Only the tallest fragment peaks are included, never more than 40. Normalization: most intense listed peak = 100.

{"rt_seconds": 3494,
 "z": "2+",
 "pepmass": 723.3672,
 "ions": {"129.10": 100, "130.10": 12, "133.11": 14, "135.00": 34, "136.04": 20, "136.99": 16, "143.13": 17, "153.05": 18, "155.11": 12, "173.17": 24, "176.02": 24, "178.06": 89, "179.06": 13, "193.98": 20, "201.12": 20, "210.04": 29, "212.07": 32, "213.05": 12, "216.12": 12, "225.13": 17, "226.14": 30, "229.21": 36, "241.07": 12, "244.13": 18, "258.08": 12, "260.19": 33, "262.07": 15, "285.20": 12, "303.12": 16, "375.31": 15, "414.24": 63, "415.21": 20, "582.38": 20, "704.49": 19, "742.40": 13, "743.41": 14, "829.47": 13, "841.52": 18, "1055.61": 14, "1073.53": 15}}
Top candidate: LSQEFHSLEDKL 80%
Measured neutral mass: 1444.720 Da
Peak assignments: 260.19: y2, 375.31: y3, 704.49: y6, 841.52: y7, 201.12: b2, 742.40: b6, 829.47: b7, 173.17: a2

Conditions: Cleavage enzyme: trypsin. For these spectra the fragmentation method was HCD. Fragment tolerance: 0.5 m/z.